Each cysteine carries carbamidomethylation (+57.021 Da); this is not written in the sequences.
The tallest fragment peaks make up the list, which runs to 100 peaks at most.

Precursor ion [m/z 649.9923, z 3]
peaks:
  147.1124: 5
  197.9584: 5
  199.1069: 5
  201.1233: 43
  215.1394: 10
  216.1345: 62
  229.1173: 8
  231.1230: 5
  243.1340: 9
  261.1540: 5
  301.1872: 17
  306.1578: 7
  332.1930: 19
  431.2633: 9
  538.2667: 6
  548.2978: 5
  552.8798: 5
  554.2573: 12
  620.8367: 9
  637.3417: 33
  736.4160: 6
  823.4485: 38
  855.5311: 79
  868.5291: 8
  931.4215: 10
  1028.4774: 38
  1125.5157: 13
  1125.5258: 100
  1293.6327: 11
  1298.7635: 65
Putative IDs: {"IEFKHPAPPTYEEYAR": "90%"}
Molecular formula: C91H130N22O26; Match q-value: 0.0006; Species: Nitrososphaera viennensis; Neutral mass: 1946.955 Da
Explained peaks:
- 199.1069: internal PT
- 215.1394: a2
- 243.1340: b2
- 306.1578: internal HPA
- 538.2667: y4
- 554.2573: y9-18^2+
- 637.3417: b5-18
- 823.4485: b7
- 931.4215: y7
- 1028.4774: y8
- 1125.5258: y9
- 1293.6327: y11

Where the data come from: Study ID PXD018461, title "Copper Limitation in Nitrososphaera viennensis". Sample from Nitrososphaera viennensis EN76. Conditions of this sample: strain: EN76; material: cells; treatment: copper limitation (TETA chelator); time: 13 days; extract: TRIzol protein extract. The digesting enzyme was trypsin. Analysis was carried out on Q Exactive Plus. These are deconvoluted peaks, so an ion of higher charge, the precursor included, can appear at its 1+ m/z.